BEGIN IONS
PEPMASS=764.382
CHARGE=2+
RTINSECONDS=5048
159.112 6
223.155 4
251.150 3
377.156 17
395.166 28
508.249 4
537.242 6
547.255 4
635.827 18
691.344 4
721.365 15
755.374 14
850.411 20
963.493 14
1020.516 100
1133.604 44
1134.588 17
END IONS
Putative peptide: EQHLGLEALMSSGR
Confidence: 0.99
Modified residues: none | Calculated monoisotopic mass: 1526.7511 Da | Share of listed intensity explained: 93% | Bonds covered: 7 of 13 | Protein match: Sestrin-2 (SESN2, P58004) | Residues: 62-75 | Observed mass: 1526.749 Da | Stretches of unproven order: E1-Q2, A8-L9, M10-R14
Annotation: 223.155 internal-HL-CO, 251.150 internal-HL, 377.156 b3-H2O, 395.166 b3, 508.249 b4, 537.242 y5, 547.255 b5-H2O, 635.827 y12^2+, 691.344 y13-NH3^2+, 721.365 y7, 755.374 precursor-H2O^2+, 850.411 y8, 963.493 y9, 1020.516 y10, 1133.604 y11

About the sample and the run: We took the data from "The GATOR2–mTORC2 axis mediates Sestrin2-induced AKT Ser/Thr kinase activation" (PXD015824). Organism(s): Homo sapiens. Sample details: strain: HepG2; material: cell lysate; extract: anti-Flag pull-down; time: 24 h after adenovirus. Digestion of the proteins employed trypsin. Acquisition details: instrument Orbitrap Fusion, fragmentation HCD.